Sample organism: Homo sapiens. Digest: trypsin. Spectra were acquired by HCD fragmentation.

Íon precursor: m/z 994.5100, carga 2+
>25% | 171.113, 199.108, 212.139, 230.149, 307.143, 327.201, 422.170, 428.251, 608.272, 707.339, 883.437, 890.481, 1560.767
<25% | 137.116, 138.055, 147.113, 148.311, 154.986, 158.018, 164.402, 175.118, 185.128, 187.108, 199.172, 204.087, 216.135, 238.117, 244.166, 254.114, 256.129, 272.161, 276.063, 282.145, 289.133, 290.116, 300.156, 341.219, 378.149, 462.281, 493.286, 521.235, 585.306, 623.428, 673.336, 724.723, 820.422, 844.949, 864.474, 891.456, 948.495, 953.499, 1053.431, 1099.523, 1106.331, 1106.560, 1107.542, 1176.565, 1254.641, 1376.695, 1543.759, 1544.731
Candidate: TPTKPSSLNNQLVSVDC[+57.0215]K (99%)
Mass error: +0.5 ppm | Explained intensity: 70% | Protein match: Cysteine-rich motor neuron 1 protein (CRIM1, Q9NZV1) | Location: 975-992 | Organism: Homo sapiens | Precursor neutral mass: 1987.005 Da | Residues the ladder does not order: T1-P2, P5-S6, S7-L8, N9-Q11
Explained peaks:
y1	147.11
a2	171.11
int(VS)	187.11
b2	199.11
int(TK-H2O)	212.14
int(TK)	230.15
a3	272.16
int(DC[+57.0215])	276.06
b3-H2O	282.15
y2-H2O	289.13
y2-NH3	290.12
b3	300.16
y2	307.14
int(PTK)	327.20
int(QLV)	341.22
y3	422.17
b4	428.25
y4	521.24
y5	608.27
y6	707.34
y7	820.42
y10	1176.57
y12	1376.70
y14	1560.77